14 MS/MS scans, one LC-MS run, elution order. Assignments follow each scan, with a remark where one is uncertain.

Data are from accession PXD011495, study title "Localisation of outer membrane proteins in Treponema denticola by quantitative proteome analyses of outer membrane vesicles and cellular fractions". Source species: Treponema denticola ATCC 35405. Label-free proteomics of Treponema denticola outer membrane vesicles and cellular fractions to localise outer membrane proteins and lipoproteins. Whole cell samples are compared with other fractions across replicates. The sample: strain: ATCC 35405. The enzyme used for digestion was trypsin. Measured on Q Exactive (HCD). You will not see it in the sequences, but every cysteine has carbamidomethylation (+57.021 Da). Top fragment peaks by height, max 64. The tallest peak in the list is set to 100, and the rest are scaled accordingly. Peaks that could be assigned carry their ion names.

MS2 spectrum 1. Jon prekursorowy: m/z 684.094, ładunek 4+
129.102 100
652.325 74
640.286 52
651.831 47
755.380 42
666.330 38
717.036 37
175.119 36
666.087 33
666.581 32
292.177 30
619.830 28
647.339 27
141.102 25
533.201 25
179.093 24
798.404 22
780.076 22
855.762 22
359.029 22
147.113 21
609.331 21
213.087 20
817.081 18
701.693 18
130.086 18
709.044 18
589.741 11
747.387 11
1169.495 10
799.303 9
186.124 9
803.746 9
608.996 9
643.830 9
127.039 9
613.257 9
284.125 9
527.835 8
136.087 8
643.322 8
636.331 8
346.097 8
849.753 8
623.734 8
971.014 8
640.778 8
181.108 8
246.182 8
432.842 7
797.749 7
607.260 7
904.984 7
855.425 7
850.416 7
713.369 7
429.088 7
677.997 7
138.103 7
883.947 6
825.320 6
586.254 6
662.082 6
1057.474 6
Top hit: not identified

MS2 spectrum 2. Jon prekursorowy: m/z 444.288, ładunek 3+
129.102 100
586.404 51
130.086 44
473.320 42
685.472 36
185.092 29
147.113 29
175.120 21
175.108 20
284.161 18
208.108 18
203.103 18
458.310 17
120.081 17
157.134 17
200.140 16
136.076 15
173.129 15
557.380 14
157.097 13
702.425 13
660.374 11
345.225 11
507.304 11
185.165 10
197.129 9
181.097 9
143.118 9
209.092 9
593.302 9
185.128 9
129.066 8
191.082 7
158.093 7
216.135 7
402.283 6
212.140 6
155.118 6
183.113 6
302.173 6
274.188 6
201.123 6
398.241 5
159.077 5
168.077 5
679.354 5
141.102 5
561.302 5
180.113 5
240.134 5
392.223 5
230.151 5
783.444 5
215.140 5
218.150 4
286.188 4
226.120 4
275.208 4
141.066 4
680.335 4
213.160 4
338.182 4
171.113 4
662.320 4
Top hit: not identified

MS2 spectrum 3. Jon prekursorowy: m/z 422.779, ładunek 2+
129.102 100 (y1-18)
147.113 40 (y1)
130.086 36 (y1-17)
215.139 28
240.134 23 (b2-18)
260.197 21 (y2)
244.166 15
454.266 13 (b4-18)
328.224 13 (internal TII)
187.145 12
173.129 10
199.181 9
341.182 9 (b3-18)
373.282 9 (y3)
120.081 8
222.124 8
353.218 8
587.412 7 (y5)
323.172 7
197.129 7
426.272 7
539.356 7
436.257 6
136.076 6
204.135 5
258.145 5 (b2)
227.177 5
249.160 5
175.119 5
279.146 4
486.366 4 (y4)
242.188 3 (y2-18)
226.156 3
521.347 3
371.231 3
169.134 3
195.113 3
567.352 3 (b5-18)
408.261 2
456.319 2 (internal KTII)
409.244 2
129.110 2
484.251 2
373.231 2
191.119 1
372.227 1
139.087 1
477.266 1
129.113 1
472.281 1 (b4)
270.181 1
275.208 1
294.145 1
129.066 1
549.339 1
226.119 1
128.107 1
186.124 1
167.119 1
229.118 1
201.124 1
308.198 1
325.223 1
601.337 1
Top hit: EKTIIIK
Confidence: probable, 90%
Monoisotopic mass: 843.5430 Da
Protein: Sec translocon accessory complex subunit YajC (yajC, Q73PW3)
Protein positions: 74-80
Organism: Treponema denticola
Order not shown by the fragments: E1-K2

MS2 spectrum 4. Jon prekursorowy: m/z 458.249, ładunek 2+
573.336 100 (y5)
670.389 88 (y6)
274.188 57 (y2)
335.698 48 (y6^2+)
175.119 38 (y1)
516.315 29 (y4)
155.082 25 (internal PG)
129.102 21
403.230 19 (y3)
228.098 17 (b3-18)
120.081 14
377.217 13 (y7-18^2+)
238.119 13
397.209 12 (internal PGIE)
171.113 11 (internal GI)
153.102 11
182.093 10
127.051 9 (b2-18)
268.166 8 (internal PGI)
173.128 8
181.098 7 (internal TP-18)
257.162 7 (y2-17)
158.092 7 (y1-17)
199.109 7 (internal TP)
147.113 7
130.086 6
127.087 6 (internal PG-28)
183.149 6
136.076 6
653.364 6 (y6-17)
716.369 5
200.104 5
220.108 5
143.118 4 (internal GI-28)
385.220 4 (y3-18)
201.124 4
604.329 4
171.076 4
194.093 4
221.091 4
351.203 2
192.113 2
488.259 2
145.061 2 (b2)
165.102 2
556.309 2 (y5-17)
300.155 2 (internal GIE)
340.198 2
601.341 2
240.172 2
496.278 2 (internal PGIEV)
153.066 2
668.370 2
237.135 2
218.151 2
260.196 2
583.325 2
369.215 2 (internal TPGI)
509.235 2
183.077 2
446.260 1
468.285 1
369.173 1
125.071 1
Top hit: GSTPGIEVR
Confidence: confident, 99%
Monoisotopic mass: 914.4821 Da
Protein: Serine protease (TDE_1728, Q73LY4)
Protein positions: 552-560
Organism: Treponema denticola
Order not shown by the fragments: G1-S2

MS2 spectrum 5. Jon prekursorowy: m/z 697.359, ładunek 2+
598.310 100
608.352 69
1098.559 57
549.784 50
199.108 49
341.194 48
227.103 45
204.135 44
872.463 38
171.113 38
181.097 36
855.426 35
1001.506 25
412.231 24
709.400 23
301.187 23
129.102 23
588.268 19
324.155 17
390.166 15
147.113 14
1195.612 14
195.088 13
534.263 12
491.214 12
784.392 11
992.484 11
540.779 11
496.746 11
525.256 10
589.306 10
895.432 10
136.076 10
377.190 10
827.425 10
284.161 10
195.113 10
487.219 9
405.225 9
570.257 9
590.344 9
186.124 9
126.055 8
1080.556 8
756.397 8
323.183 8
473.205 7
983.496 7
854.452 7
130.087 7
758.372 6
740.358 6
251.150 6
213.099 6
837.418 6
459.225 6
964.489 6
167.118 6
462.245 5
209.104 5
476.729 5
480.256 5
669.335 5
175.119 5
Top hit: unknown

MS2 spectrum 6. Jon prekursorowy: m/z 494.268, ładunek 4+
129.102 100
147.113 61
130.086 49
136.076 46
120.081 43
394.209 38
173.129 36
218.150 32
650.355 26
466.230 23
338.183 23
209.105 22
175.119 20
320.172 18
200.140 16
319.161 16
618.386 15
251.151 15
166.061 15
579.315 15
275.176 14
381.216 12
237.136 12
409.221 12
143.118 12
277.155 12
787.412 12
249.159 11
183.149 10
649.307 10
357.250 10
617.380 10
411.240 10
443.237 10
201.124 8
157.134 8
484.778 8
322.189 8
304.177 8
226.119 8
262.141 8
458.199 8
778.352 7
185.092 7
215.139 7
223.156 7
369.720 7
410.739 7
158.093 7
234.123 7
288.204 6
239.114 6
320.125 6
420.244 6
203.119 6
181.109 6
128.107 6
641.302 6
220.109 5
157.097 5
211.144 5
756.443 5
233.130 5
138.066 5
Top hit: no peptide assigned

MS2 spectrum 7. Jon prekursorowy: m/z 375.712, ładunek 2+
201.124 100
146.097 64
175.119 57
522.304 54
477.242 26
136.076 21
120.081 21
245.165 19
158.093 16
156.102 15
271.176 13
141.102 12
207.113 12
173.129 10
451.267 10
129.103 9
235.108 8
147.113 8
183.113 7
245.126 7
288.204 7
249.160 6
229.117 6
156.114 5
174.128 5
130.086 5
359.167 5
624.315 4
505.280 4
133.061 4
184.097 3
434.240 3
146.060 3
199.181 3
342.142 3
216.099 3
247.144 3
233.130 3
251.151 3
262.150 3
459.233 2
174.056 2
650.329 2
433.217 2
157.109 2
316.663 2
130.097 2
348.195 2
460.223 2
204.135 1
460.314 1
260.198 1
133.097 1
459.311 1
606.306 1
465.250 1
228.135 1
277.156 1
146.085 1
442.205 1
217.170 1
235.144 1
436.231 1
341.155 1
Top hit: no peptide assigned

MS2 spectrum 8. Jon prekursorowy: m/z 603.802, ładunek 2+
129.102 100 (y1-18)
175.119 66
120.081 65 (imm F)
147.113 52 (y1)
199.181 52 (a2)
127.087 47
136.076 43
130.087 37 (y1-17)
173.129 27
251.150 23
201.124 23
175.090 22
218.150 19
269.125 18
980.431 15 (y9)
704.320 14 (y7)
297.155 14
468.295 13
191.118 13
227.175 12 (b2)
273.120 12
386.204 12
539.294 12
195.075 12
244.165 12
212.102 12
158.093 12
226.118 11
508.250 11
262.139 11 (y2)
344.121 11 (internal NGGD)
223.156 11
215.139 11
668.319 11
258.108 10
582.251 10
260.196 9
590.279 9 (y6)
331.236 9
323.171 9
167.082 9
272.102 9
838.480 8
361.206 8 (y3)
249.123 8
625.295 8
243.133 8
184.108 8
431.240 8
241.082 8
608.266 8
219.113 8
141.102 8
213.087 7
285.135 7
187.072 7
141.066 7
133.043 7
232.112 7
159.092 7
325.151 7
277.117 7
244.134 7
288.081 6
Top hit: IIFENGGDVDK
Confidence: probable, 85%
Also possible: another sequence or form - unlikely, 15%
Monoisotopic mass: 1205.5928 Da
Protein: Adenylate/guanylate cyclase catalytic domain protein (TDE_0401, Q73QP2)
Protein positions: 580-590
Organism: Treponema denticola
Order not shown by the fragments: F3-E4, G6-D8

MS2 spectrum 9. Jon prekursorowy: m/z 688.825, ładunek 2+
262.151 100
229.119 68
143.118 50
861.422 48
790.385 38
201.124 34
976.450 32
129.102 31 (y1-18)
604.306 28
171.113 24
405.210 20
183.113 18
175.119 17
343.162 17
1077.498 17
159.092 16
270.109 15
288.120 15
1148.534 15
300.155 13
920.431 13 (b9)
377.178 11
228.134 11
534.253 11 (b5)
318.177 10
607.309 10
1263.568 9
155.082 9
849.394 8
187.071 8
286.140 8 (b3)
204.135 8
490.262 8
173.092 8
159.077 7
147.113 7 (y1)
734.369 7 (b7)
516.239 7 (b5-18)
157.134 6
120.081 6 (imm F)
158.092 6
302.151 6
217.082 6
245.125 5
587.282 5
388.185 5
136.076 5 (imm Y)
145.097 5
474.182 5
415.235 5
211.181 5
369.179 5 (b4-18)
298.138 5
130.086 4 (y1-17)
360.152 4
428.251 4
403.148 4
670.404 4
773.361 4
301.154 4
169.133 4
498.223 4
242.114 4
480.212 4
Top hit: DGLTFISGEM[Oxidation]YK
Confidence: unlikely, 30%
Also possible: DLGTFISGEM[Oxidation]YK - unlikely, 15%; another sequence or form - possible, 55%
The peaks leave doubt about the order of one residue pair.

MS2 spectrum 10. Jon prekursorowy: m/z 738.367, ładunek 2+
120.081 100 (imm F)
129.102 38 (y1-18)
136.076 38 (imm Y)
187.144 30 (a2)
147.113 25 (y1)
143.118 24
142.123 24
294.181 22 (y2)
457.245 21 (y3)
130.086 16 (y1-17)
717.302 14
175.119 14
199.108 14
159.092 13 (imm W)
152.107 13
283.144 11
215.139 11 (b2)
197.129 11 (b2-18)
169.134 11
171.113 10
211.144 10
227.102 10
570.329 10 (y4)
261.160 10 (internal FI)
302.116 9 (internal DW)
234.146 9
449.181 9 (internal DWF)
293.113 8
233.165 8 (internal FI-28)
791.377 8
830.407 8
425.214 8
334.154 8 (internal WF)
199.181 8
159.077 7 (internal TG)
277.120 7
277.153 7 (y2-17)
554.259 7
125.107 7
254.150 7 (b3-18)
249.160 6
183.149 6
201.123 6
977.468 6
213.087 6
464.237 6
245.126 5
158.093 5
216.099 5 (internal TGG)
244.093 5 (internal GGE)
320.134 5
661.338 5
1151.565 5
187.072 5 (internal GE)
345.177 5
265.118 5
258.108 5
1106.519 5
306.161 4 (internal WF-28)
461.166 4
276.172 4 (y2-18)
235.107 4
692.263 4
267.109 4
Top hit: LTGGEDWFIYFK
Confidence: probable, 85%
Also possible: another sequence or form - unlikely, 15%
Monoisotopic mass: 1474.7133 Da
Protein: Uncharacterized protein (TDE_2784, Q73IZ3)
Protein positions: 327-338
Organism: Treponema denticola
Order not shown by the fragments: L1-T2, G3-F8

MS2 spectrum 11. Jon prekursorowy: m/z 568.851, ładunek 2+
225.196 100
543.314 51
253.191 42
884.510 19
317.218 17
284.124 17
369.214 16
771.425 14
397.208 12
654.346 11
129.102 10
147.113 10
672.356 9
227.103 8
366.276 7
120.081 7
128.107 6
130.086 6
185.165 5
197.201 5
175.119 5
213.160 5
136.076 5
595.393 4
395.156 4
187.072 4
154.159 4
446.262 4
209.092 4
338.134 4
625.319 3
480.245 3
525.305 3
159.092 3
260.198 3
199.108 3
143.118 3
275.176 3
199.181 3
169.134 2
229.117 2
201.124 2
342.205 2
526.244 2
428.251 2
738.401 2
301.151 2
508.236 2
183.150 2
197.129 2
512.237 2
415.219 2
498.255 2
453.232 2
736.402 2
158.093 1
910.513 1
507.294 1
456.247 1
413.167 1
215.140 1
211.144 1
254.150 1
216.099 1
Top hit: no confident match

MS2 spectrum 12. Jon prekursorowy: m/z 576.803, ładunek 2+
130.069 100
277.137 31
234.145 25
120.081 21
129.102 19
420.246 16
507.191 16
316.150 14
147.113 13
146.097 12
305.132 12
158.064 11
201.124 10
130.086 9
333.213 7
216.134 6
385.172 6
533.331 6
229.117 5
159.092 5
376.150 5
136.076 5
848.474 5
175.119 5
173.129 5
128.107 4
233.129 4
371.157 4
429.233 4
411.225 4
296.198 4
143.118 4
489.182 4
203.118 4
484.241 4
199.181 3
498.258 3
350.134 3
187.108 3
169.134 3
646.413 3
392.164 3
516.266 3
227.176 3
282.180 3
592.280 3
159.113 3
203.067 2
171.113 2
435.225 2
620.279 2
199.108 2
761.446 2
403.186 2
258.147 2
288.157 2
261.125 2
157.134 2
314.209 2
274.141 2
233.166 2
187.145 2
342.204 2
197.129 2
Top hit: unassigned

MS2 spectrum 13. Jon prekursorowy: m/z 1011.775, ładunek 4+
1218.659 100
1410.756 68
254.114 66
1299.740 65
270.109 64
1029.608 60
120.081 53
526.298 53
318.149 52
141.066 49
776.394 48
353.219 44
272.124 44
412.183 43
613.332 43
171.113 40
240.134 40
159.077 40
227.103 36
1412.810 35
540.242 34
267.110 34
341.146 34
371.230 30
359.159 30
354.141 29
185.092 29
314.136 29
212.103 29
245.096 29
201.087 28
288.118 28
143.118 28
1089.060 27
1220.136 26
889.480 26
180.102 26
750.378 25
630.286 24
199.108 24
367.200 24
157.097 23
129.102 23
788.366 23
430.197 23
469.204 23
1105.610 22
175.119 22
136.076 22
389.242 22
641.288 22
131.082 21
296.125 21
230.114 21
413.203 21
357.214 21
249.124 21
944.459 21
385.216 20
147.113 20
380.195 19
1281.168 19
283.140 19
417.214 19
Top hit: no confident match

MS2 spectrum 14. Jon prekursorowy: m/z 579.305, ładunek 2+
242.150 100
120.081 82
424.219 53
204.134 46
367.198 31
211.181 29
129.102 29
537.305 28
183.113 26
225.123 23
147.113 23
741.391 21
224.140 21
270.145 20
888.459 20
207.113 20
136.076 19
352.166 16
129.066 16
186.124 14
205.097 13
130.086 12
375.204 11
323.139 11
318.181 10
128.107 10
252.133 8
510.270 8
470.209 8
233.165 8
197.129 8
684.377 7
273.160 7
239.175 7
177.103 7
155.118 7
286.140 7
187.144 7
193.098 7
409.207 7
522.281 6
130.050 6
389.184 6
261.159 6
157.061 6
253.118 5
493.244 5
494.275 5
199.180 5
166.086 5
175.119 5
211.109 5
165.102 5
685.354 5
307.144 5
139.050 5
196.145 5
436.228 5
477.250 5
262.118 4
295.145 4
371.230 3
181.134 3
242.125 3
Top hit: no confident match